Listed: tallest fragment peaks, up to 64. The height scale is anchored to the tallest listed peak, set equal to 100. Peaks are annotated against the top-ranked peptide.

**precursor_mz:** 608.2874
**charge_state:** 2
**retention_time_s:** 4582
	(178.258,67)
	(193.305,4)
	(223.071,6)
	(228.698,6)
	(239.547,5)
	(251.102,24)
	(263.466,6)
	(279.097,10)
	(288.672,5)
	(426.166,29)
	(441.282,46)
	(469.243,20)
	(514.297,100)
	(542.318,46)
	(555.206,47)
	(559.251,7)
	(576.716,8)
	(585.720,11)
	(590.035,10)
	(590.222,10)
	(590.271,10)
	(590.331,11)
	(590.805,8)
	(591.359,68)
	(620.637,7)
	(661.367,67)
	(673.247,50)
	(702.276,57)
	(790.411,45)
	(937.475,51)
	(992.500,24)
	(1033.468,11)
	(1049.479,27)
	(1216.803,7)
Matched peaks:
  514.297 y4
  661.367 y5
  790.411 y6
  937.475 y7
  469.243 y7++
  279.097 b2
  426.166 b3
  555.206 b4
  702.276 b5
  251.102 a2
Candidate: DYFEFPREL [0.99]
Elemental formula: C58H78N12O17; Theoretical neutral mass: 1214.5608 Da; Explained intensity: 49%; Precursor neutral mass: 1214.560 Da

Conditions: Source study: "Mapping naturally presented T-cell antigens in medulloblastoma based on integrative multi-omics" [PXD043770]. This sample is of Homo sapiens origin. Sample details: material: brain tumor tissue; clinical group: medulloblastoma; extract: HLA class I immunoprecipitation (W6/32). There was no protease digestion in this experiment. Spectra from Orbitrap Fusion Lumos, fragmentation method CID.